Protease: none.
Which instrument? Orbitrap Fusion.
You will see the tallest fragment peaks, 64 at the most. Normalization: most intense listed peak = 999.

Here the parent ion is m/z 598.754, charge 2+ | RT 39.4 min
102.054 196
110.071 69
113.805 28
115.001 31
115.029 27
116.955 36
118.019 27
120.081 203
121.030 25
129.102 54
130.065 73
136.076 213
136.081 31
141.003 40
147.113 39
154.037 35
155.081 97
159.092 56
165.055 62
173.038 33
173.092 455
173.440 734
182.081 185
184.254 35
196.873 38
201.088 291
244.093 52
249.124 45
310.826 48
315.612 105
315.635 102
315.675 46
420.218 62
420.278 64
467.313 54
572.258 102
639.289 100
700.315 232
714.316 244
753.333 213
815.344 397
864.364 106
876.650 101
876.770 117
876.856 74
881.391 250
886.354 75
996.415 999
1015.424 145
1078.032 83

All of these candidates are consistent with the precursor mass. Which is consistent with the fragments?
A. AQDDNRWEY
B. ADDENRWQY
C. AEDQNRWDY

AEDQNRWDY (C).

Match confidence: 99%
Peak identities:
996.415  y7
173.092  a2
201.088  b2
881.391  y6
714.316  b6
753.333  y5
136.076  Imm-Y
102.054  Imm-E
182.081  y1
1015.424  b8
864.364  y6-17
572.258  int(NRWD)
639.289  y4
159.092  Imm-W
244.093  int(DQ)